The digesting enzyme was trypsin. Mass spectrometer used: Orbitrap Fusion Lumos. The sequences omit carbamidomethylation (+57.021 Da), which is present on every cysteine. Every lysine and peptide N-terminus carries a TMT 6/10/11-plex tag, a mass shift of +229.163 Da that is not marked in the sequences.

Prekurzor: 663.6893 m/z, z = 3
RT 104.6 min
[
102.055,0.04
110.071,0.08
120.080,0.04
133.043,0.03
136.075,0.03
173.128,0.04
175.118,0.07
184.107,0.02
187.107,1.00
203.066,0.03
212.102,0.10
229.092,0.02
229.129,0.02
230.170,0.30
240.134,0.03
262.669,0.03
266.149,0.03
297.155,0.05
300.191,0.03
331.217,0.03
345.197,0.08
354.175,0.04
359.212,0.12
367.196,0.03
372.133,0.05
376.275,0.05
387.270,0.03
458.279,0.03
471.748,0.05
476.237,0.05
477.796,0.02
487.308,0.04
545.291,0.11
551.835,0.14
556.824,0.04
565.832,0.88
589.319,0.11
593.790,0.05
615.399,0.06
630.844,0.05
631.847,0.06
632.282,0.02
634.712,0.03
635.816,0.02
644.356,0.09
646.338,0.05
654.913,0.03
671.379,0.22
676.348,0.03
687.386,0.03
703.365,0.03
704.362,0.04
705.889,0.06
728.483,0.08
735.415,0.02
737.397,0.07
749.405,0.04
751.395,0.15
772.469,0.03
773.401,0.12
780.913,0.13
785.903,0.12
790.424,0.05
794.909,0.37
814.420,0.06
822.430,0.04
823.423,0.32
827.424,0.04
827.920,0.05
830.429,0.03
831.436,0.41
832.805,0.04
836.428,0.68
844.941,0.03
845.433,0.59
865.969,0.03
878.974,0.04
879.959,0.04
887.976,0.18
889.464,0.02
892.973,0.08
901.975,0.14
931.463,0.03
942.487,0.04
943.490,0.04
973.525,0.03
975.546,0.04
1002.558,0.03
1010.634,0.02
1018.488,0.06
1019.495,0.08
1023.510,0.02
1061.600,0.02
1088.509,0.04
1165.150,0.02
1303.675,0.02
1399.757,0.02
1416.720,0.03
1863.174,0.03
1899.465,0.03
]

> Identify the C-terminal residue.
It is alanine (A).

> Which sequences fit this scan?
EWVEKPNCSTLPA (confident)

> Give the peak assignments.
187.107 → y2
300.191 → y3
359.212 → b1
545.291 → b2
644.356 → b3
773.401 → b4
565.832 → b5++
671.379 → b7++
751.395 → b8++
794.909 → b9++
845.433 → b10++
901.975 → b11++
556.824 → b5-H2O++
785.903 → b9-H2O++
836.428 → b10-H2O++
892.973 → b11-H2O++
331.217 → a1
184.107 → internal-PN-CO
212.102 → internal-PN
372.133 → internal-PNC
487.308 → internal-EK
102.055 → E immonium
133.043 → C(cam) immonium
230.170 → whole tag

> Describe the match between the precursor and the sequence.
The error is +0.9 ppm relative to the theoretical m/z of 663.6887.

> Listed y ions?
y2 and y3.